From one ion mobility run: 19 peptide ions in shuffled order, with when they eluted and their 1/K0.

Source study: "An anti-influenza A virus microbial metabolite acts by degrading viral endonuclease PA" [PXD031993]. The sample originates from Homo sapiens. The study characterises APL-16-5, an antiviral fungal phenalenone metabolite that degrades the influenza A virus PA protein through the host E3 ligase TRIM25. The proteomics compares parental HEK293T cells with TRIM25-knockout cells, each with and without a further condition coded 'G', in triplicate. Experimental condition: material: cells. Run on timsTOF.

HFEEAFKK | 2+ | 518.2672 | 9.1 min | 0.862
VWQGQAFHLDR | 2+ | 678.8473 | 34.9 min | 1.022
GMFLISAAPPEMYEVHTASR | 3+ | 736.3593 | 66.2 min | 0.925
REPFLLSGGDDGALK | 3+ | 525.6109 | 43.2 min | 0.866
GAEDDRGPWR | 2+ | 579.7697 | 12.2 min | 0.878
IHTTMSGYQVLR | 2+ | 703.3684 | 28.9 min | 1.004
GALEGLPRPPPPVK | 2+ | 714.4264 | 36.5 min | 1.010
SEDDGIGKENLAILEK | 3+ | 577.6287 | 42.1 min | 0.830
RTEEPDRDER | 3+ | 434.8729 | 5.8 min | 0.782
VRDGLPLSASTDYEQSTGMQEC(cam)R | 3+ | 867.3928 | 38.5 min | 0.982
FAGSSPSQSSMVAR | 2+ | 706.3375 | 18.3 min | 0.976
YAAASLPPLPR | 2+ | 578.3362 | 45.9 min | 0.902
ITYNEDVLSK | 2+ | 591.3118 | 29.6 min | 0.921
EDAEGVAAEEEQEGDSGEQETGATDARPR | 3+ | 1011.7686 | 20.9 min | 1.015
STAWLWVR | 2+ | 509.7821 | 59.1 min | 0.855
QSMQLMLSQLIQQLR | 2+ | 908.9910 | 89.5 min | 1.119
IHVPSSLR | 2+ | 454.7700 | 20.2 min | 0.836
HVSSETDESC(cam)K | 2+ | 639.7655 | 3.6 min | 0.897
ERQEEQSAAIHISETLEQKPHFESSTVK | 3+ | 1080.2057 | 36.5 min | 1.116